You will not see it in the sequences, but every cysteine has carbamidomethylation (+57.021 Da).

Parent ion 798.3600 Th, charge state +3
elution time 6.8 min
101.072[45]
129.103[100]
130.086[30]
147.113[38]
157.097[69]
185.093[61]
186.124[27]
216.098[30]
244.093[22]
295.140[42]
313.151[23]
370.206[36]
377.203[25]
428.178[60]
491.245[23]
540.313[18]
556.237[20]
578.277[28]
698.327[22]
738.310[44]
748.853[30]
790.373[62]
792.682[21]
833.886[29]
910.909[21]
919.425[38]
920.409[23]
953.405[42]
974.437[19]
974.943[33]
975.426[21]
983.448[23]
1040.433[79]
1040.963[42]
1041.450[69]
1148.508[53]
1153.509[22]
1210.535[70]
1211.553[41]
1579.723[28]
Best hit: PSQDQGNSPSGKGLSSQCSNTEK (confident, 99%)
Precursor mass error: +0.9 ppm
Intensity explained: 88%
Cleavages seen: 17 of 22
Protein match: Semenogelin-2 (SEMG2, Q02383)
Protein positions: 142-164
Neutral mass: 2392.058 Da
Peaks accounted for:
101.072[45] = immonium Q
129.103[100] = y1-H2O+
130.086[30] = y1-NH3+
147.113[38] = y1+
157.097[69] = a2+
185.093[61] = b2+
186.124[27] = int GK
216.098[30] = int SQ
244.093[22] = int QD
295.140[42] = b3-H2O+
313.151[23] = b3+
370.206[36] = int PSGK
377.203[25] = y3+
428.178[60] = b4+
491.245[23] = y4+
540.313[18] = int PSGKGL
556.237[20] = b5+
578.277[28] = y5+
698.327[22] = y13++
738.310[44] = y6+
748.853[30] = none
790.373[62] = y15++
792.682[21] = prec-NH3+++
833.886[29] = y16++
910.909[21] = y18-NH3++
919.425[38] = y18++
920.409[23] = none
953.405[42] = y8+
974.437[19] = y19-H2O++
974.943[33] = y19-NH3++
975.426[21] = none
983.448[23] = y19++
1040.433[79] = y9+
1040.963[42] = y20++
1041.450[69] = none
1148.508[53] = y22++
1153.509[22] = y10+
1210.535[70] = y11+
1211.553[41] = none
1579.723[28] = y15+

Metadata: The biological material was derived from Homo sapiens. Recorded for this sample: material: ejaculated spermatozoa. The technique used to fragment the peptides was HCD.